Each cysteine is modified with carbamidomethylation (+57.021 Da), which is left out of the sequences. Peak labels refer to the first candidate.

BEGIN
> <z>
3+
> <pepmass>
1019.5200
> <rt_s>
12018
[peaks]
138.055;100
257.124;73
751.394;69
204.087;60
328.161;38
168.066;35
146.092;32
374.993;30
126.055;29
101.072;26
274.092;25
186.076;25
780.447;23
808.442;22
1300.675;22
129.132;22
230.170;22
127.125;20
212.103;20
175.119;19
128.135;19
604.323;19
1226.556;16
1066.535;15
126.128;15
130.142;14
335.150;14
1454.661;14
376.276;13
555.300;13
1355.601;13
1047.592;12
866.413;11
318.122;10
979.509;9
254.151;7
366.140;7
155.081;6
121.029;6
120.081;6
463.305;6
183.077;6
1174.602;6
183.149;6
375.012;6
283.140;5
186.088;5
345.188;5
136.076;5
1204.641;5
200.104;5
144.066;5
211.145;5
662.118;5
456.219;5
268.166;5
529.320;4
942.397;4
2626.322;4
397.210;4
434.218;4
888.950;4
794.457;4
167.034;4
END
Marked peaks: 175.119 = y1 +R, 335.150 = y2 +C, 434.218 = y3 +V, 604.323 = y5 +GL, 751.394 = y6 +F, 866.413 = y7 +D, 979.509 = y8 +L, 1066.535 = y9 +S, 1226.556 = y10 +C, 1355.601 = y11 +E, 1454.661 = y12 +V, 555.300 = b5, 808.442 = b8 +PGV, 1204.641 = b12, 318.122 = y2-NH3, 780.447 = a8, 254.151 = internal-PGV, 268.166 = internal-PLG, 283.140 = internal-QPG, 328.161 = internal-QAQ, 397.210 = internal-PLGE, 101.072 = imm(Q), 120.081 = imm(F)
Leading candidate: RAQAQPGVPLGELGQVVECSLDFGLVCR with an M+1 precursor
Confidence: 0.90
Mods: only the fixed ones; Calculated monoisotopic mass: 3054.5379 Da; Explained intensity: 34%; Backbone bonds with an ion: 14 of 27; Taxon: Homo sapiens; Precursor neutral mass: 3055.538 Da (M+1 peak); Residues whose order the peaks leave open: R1-Q5, P6-V8, P9-E12, L13-V16, G24-L25

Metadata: Sample species: Homo sapiens. Sample conditions: material: induced sputum supernatant. The method of fragmentation was HCD.